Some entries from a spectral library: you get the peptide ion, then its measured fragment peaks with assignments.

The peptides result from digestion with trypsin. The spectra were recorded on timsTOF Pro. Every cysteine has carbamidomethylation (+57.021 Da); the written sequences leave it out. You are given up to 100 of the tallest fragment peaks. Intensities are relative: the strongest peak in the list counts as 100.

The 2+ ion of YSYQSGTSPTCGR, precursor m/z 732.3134
```
211.089;7
275.103;9
292.146;10
344.122;8
379.159;24 internal SYQ
401.128;6
414.174;7
417.152;6
420.156;7
423.759;9
442.158;7
443.186;7
444.195;6
446.173;9
465.182;8
501.229;7
501.268;12
514.222;6
525.731;11 y_10++
533.193;6
543.259;10
544.735;16
552.707;8
565.737;9
567.513;6
567.775;7
568.756;8
571.204;9
572.267;7 y_5-H2O
573.247;12 y_5-NH3
584.241;5
590.227;7
590.267;41 y_5
591.346;10
592.266;5
598.723;8
607.257;8 y_11++
614.710;8
629.216;6
631.243;9
634.272;6
641.772;19 y_12-H2O++
654.724;7
658.789;8
659.285;11 y_6-H2O
666.360;6
672.230;6
673.134;5
677.307;23 y_6
679.313;5
680.349;7
694.322;7
699.845;6
709.303;10
711.672;8
714.373;8
716.313;7
719.284;8
719.873;9
723.823;7
723.852;17
728.261;6
735.292;5
745.324;6
763.353;7
769.300;6 b_7-H2O
770.313;8 b_7-NH3
775.419;8
778.343;6 y_7
778.380;8
801.331;7
822.357;5
835.368;59 y_8
835.392;21
851.408;6
856.358;10 b_8-H2O
857.344;14 b_8-NH3
857.398;7
859.317;5
875.370;6
881.956;7
891.402;6
922.405;100 y_9
924.416;51
962.392;6
1011.486;7
1032.449;10 y_10-H2O
1034.439;13
1040.611;6
1050.466;53 y_10
1087.479;6
1091.506;9
1116.532;7
1120.460;6
1171.631;6
1213.545;8 y_11
1251.530;5
1271.632;6
1300.547;15 y_12
1520.590;6
```
Confidence: 99%

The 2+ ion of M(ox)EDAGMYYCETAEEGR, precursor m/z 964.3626
```
277.086;1 b_2
297.157;1
298.102;1
327.101;1
345.110;1
361.182;5 y_3
361.191;2
383.130;2
390.089;1
392.112;6 b_3
399.154;2 b_4-CH4SO
419.226;2
431.136;2
433.163;1
435.131;3
463.145;10 b_4
485.138;2
490.229;3 y_4
502.157;1 b_5-H2O
504.151;1
519.173;1
520.168;9 b_5
532.229;1
538.195;3
549.219;1 y_9-NH3++
561.260;7 y_5
570.225;1
575.207;6
582.208;1
587.211;3 b_6-CH4SO
604.208;1
606.286;1
608.767;2
609.283;3
620.154;1
625.214;2
633.198;3 b_6-H2O
651.217;8 b_6
652.195;2
662.309;16 y_6
669.245;1
679.239;1
688.216;1
696.107;2
710.860;1
726.605;2
738.284;1
751.280;2
763.778;1
769.256;2
772.317;2
786.274;2 a_7
786.302;2
789.771;1
791.349;5 y_7
796.261;2 b_7-H2O
814.276;9 b_7
816.277;6
821.222;2
826.830;2
834.139;1
865.329;2
866.351;1
880.381;2
892.368;2
897.837;2
902.403;1
911.829;2
915.341;1
915.880;3
932.329;1
932.971;1
946.364;5
947.867;1
951.381;20 y_8
951.414;3
951.472;2
955.386;2
974.306;2
977.332;11 b_8
978.354;1
1052.476;2
1056.369;1
1114.439;22 y_9
1114.533;1
1115.236;1
1266.411;3 b_10
1277.506;13 y_10
1277.535;3
1277.568;1
1408.549;7 y_11
1465.566;10 y_12
1482.213;2
1536.610;5 y_13
1863.724;14
1909.701;18
1927.710;100 precursor
1927.883;6
2194.751;3
2866.754;2
```
Confidence: 99%

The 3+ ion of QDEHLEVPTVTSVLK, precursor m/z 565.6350
```
226.085;9 b_2-H2O
251.151;7
260.198;10 y_2
314.211;9
333.218;11
359.279;10
362.920;13
368.162;9
371.198;19
372.259;8
372.874;9
377.165;11
381.194;15
382.132;16 internal DEH
387.102;7
398.634;10
399.852;14
403.058;8
403.197;7
409.410;7
410.981;8
417.893;7
423.262;9
424.222;9
432.239;10
433.167;12
447.162;7
452.253;11
465.163;14
465.179;17
466.173;15
466.188;15
470.260;9
471.203;10
478.190;8
480.249;7
488.270;9
491.092;11
493.173;25 b_4-NH3
498.283;10
502.210;7
504.268;13
510.192;8 b_4
522.574;15
524.151;9
541.292;11
543.266;11
543.837;7
547.344;39 y_5
549.308;7
555.231;7
555.349;8
557.327;8
560.137;7
567.309;29
579.255;22
594.240;8
595.281;11 a_5
606.250;17 b_5-NH3
606.273;10
607.257;19
611.246;9
623.280;25 b_5
624.235;8
624.263;9
641.718;14
642.776;8
646.183;13
646.410;34 y_6
666.656;8
674.262;9
679.301;8
681.435;11
686.849;11
705.114;9
717.284;8
724.334;9
732.841;8
734.305;42 b_6-H2O
734.334;9
735.285;33 b_6-NH3
741.347;7
747.460;33 y_7
752.325;7 b_6
753.323;30
757.429;8
779.342;7
793.398;12
805.890;11
815.261;7
833.389;13 b_7-H2O
834.364;31 b_7-NH3
844.507;100 y_8
851.385;73 b_7
859.289;9
1014.460;7
1031.467;8 b_9-H2O
1032.456;13 b_9-NH3
1040.373;7
1310.606;9
```
Confidence: 99%